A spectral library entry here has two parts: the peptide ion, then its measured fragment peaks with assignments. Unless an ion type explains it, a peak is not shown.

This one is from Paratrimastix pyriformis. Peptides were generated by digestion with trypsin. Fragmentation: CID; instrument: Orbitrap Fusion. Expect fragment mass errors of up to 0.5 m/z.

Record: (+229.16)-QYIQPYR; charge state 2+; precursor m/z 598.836
175.18, 647 "y1"
321.23, 585 "y2-NH3"
330.26, 729 "a1"
358.23, 2399 "b1"
418.20, 2886 "y3-NH3"
435.25, 1608 "y3"
521.34, 2659 "b2"
546.31, 1110 "y4-NH3"
547.38, 218 "y4-NH3 isotope"
563.38, 1013 "y4"
590.16, 3967 "p-H2O^2+"
606.41, 341 "a3"
634.32, 2898 "b3"
676.32, 1438 "y5"
745.37, 239 "b4-NH3"
762.51, 10000 "b4"
839.57, 4128 "y6"
994.60, 773 "a6"
1022.77, 2520 "b6"
Est. probability: 0.98

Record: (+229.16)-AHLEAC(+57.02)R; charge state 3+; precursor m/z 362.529
110.07, 319 "H immonium"
219.73, 1925 "b2^2+"
276.27, 1437 "b3^2+"
301.26, 890 "b1"
324.80, 3022 "y5^2+"
335.24, 1063 "y2"
340.73, 3357 "b4^2+"
356.73, 5254 "p-H2O^3+"
406.17, 5366 "y3"
407.15, 889 "y3 isotope"
438.31, 10000 "b2"
439.43, 836 "b2 isotope"
535.20, 4336 "y4"
536.22, 882 "y4 isotope"
648.24, 875 "y5"
649.23, 378 "y5 isotope"
Est. probability: 0.99

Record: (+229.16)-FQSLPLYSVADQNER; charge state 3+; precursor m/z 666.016
505.34, 1032 "b2"
540.02, 1609 "b7^2+"
541.54, 807 "y9^2+"
546.26, 1713 "y4"
583.33, 1827 "b8^2+"
624.09, 10000 "b9-H2O^2+"
632.98, 2732 "b9^2+"
646.29, 1143 "y11^2+"
661.11, 1677 "y5"
705.31, 1853 "b4"
706.22, 1050 "b4 isotope"
732.33, 4731 "y6"
733.35, 1680 "y6 isotope"
911.62, 775 "b14^2+"
915.59, 925 "b6"
Est. probability: 0.99

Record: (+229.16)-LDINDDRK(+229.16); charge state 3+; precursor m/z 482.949
266.76, 2661 "y2^2+"
324.27, 10000 "y3^2+"
376.28, 598 "y1"
377.26, 149 "y1 isotope"
458.36, 1608 "b2 or b6^2+"
495.43, 2708 "y6^2+"
571.38, 201 "b3"
800.47, 3696 "b5"
801.54, 811 "b5 isotope"
915.46, 410 "b6"
916.52, 118 "b6 isotope"
Est. probability: 0.99

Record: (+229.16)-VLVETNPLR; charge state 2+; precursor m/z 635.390
301.23, 2515 "a1"
329.30, 4502 "b1"
385.31, 1438 "y3"
414.45, 417 "a2"
442.33, 3813 "b2"
482.26, 851 "y4-NH3"
499.29, 523 "y4"
513.48, 608 "a3"
523.37, 233 "b3-H2O"
541.38, 3601 "b3"
582.24, 219 "y5-H2O"
600.28, 6860 "y5"
601.31, 839 "y5 isotope"
626.50, 2561 "p-H2O^2+"
642.40, 459 "a4"
670.42, 6396 "b4"
671.57, 426 "b4 isotope"
711.33, 285 "y6-H2O"
729.38, 2798 "y6"
753.43, 591 "b5-H2O"
771.40, 1542 "b5"
828.45, 4119 "y7"
857.58, 526 "a6"
867.55, 1349 "b6-H2O"
885.58, 6421 "b6"
941.69, 10000 "y8"
982.62, 700 "b7"
1095.70, 2421 "b8"
Est. probability: 0.99